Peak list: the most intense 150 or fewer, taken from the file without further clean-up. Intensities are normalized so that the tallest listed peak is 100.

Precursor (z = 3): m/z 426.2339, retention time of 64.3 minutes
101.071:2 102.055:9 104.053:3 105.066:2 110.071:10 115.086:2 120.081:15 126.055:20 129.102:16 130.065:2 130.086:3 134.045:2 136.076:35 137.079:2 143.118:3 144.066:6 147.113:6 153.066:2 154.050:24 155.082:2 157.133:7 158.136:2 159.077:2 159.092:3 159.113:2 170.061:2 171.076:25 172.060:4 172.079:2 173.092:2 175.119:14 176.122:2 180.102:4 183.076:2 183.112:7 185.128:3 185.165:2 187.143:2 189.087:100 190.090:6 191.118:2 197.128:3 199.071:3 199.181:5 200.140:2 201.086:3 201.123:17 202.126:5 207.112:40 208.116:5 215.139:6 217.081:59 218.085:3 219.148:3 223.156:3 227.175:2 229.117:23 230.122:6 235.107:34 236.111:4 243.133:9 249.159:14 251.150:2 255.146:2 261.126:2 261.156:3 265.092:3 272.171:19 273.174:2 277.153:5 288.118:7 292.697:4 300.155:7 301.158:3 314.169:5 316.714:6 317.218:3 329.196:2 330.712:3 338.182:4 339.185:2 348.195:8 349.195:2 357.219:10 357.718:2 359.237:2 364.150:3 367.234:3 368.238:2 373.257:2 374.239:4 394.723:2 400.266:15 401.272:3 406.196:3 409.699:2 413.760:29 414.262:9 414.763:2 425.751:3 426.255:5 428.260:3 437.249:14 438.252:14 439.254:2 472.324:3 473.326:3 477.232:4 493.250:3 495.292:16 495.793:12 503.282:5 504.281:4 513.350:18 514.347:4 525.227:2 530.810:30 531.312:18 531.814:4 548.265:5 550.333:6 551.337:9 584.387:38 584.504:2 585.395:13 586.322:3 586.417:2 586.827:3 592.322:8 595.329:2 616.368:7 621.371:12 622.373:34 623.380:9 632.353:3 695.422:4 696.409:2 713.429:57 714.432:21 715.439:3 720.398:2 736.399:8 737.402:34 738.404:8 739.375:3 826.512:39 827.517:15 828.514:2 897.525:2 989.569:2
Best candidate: SEAYLEALKPR (prob. 99%)
PTMs: none | Theoretical neutral mass: 1275.6823 Da | Precursor error: -1.9 ppm | Cleavages seen: 10 of 10 | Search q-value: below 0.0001 | Stretches of unproven order: none
Fragment assignments: 189.09 is a2, 217.08 is b2, 713.43 is y6, 207.11 is internal AY-CO, 826.51 is y7, 584.39 is y5, 136.08 is immonium Y, 235.11 is internal AY, 530.81 is y9^2+, 413.76 is y7^2+, 714.43 is y6 13C, 272.17 is y2, 513.35 is y4, 531.31 is y9^2+ 13C, 495.29 is y8^2+, 400.27 is y3, 827.52 is y7 13C, 249.16 is internal YL-CO, 175.12 is y1, 585.40 is y5 13C, 495.79 is y8^2+ 13C, 357.22 is y6^2+, 102.06 is immonium E, 243.13 is internal LE, 414.26 is y7^2+ 13C, 288.12 is b3, 157.13 is internal AL-CO, 215.14 is internal LE-CO, 190.09 is a2 13C, 314.17 is internal LEA, 208.12 is internal AY-CO 13C, 277.15 is internal YL, 292.70 is y5^2+, 531.81 is y9^2+ 13C2, 236.11 is internal AY 13C, 477.23 is internal EAYL, 695.42 is y6-H2O, 201.09 is internal EA, 218.09 is b2 13C, 185.13 is internal AL, 586.32 is y10-H2O^2+, 401.27 is y3 13C, 586.83 is y10-H2O^2+ 13C, 406.20 is internal YLE, 715.44 is y6 13C2, 364.15 is internal EAY, 199.07 is b2-H2O, 595.33 is y10^2+, 173.09 is internal EA-CO, 255.15 is y2-NH3, 414.76 is y7^2+ 13C2, 137.08 is immonium Y 13C, 357.72 is y6^2+ 13C, 989.57 is y8, 273.17 is y2 13C, 828.51 is y7 13C2, 158.14 is internal AL-CO 13C, 696.41 is y6-NH3, 183.08 is internal EA-H2O, 176.12 is y1 13C
Apparently also in the isolation window: LDAIVYR/2 at m/z 425.24, with 229.12 is b2, 300.16 is b3, 338.18 is y2, 437.25 is y3, 550.33 is y4, 621.37 is y5, 736.40 is y6

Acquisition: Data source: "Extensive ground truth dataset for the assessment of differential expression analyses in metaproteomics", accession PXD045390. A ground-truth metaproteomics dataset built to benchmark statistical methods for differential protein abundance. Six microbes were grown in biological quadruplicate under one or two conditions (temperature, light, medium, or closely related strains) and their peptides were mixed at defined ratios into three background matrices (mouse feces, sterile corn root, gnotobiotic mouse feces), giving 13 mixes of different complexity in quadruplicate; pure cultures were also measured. The proteins underwent trypsin digestion. Precursors were fragmented using HCD; instrument: Orbitrap Exploris 480.